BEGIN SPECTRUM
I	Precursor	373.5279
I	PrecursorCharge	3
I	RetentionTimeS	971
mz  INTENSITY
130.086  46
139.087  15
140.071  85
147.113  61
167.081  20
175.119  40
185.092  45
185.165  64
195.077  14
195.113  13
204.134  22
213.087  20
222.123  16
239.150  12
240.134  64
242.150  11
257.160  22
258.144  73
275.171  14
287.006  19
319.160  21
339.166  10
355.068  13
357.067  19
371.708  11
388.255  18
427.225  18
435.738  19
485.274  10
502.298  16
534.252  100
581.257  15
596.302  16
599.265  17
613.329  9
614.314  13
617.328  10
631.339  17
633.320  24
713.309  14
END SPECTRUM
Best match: ETEKENLQK (99%)
Modified residues: none
Theoretical neutral mass: 1117.5615 Da
Mass error: +0.3 ppm
Bonds covered: 5 of 8
Species: Mus musculus
Neutral mass: 1117.562 Da
Explained peaks:
m/z 147.11: y1
m/z 275.17: y2
m/z 388.26: y3
m/z 502.30: y4
m/z 631.34: y5
m/z 130.09: y1-NH3
m/z 257.16: y2-H2O
m/z 258.14: y2-NH3
m/z 485.27: y4-NH3
m/z 613.33: y5-H2O
m/z 614.31: y5-NH3
m/z 371.71: y6-NH3^2
m/z 435.74: y7-H2O^2
m/z 213.09: b2-H2O
m/z 599.27: b5-H2O
m/z 713.31: b6-H2O

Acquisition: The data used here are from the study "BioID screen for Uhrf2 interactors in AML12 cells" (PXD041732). Organism(s): Mus musculus. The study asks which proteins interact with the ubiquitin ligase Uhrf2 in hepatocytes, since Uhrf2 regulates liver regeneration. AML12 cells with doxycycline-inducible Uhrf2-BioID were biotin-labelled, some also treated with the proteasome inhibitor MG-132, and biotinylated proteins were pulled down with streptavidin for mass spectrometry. The sample: strain: AML12; material: hepatocyte cell line cells; genotype: doxycycline-inducible Uhrf2-BioID; treatment: doxycycline + MG-132; dose: doxycycline 10 ug/ml, MG-132 5 uM; medium: DMEM, 10% FBS, 1% penicillin/streptomycin, 50 uM biotin; extract: streptavidin pull-down of biotinylated proteins. Protease for the digest: trypsin. Measurements were performed with Q Exactive HF as the instrument.